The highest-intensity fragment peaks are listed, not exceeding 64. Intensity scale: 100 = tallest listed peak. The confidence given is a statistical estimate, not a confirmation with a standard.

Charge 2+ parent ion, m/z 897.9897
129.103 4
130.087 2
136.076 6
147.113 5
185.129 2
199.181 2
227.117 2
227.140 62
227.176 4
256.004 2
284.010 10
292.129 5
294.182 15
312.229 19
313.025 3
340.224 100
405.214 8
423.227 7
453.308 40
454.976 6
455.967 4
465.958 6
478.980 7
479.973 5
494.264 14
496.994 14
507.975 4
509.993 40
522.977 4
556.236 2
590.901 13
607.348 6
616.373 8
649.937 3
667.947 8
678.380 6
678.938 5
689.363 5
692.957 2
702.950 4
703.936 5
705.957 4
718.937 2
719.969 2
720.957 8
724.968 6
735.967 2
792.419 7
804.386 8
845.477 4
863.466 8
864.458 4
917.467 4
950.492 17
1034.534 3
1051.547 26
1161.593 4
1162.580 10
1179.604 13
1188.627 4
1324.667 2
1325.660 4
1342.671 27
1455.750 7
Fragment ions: b3 = 340.224; b2 = 227.140; b4 = 453.308; y12 = 1342.671; y10 = 1051.547; a3 = 312.229; y9 = 950.492; y2 = 294.182; y4 = 494.264; y11 = 1179.604; y11-NH3 = 1162.580; y3-H2O = 405.214; y8 = 863.466; b5 = 616.373; y3 = 423.227; y7 = 792.419; y13 = 1455.750; y5 = 607.348; y6 = 678.380; imm Y = 136.076; YQ internal = 292.129; y1 = 147.113; LL internal = 227.176; b7 = 845.477; y1-H2O = 129.103; y11-H2O = 1161.593; b11 = 1188.627; AL internal = 185.129; LL-CO internal = 199.181; y12-H2O = 1324.667; y1-NH3 = 130.087
Peptide: [+42.0106]-ALLLYQTSANALAEFK
Assignment confidence: almost certain
Modified residues: acetylation on the N-terminus; Molecular formula: C83H131N19O25; Calculated monoisotopic mass: 1793.9564 Da; Mass error: +4.7 ppm; Explained intensity: 69%; Bonds covered: 14 of 15; Source protein: Protein FAM43A (FAM43A, Q8N2R8); Location: 185-200; Order not shown by the fragments: A1-L2

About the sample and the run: Species sampled: Homo sapiens. The peptide ions were fragmented by HCD.